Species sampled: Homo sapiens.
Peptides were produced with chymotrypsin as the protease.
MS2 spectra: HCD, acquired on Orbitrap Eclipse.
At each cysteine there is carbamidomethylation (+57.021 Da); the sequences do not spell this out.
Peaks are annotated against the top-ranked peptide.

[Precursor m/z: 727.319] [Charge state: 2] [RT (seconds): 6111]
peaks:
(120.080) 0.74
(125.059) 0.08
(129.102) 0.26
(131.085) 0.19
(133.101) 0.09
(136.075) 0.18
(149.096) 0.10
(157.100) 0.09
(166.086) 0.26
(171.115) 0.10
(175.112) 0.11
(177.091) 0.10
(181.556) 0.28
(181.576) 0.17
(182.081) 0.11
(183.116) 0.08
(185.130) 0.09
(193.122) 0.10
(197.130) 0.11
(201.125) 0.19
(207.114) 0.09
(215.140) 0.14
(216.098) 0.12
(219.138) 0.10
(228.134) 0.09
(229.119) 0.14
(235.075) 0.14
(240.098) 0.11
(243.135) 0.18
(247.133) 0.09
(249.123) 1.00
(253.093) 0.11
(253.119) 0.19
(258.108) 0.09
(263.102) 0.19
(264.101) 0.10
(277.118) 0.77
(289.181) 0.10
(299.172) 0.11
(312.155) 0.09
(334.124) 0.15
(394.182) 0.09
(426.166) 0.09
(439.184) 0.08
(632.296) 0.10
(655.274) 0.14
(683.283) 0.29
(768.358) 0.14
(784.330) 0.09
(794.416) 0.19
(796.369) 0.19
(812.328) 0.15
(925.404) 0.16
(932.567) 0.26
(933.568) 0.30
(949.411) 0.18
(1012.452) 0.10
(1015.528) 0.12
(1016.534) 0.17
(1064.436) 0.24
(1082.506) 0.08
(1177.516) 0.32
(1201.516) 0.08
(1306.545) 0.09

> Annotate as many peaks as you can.
166.086 = y(1) +F; 253.119 = y(2) +S; 632.296 = y(5) +HLE; 949.411 = y(8) +AMD; 1064.436 = y(9) +D; 1177.516 = y(10) +L; 1306.545 = y(11) +E; 277.118 = b(2) +FE; 1201.516 = b(10); 249.123 = a(2); 120.080 = immonium F

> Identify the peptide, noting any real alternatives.
FELDAMDHLESF
Conf.: confident
Other possibilities: none